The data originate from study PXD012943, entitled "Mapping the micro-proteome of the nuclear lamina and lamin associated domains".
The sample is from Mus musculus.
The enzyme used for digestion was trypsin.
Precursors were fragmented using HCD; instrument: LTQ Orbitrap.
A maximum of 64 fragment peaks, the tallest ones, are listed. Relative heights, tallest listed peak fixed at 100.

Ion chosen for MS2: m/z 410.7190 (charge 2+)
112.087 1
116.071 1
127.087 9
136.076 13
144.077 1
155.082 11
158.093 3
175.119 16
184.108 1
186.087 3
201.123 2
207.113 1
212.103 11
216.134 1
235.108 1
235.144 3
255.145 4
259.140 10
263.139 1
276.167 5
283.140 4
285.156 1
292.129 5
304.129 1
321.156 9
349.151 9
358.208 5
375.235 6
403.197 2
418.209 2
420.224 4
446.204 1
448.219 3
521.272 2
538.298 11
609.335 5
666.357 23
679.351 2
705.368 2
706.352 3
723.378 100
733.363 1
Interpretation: PGGAYVTR, very strong, 99%
PTMs: none | Formula: C36H57N11O11 | Theoretical neutral mass: 819.4239 Da | Cleavages seen: 7 of 7 | Protein's organism: Mus musculus | Measured neutral mass: 819.423 Da | Cleavage: one end was not made by the enzyme
Ion assignments: immonium R-NH3 112.087; a2+ 127.087; immonium Y 136.076; b2+ 155.082; y1-NH3+ 158.093; y1+ 175.119; a3+ 184.108; int(GGA) 186.087; int(VT) 201.123; int(AY-CO) 207.113; b3+ 212.103; int(AY) 235.108; int(YV-CO) 235.144; a4+ 255.145; y2-NH3+ 259.140; int(YV) 263.139; y2+ 276.167; b4+ 283.140; int(GAY) 292.129; int(GGAY) 349.151; y3-NH3+ 358.208; y3+ 375.235; a5+ 418.209; b5+ 446.204; y4-NH3+ 521.272; y4+ 538.298; y5+ 609.335; y6+ 666.357; y7-H2O+ 705.368; y7-NH3+ 706.352; y7+ 723.378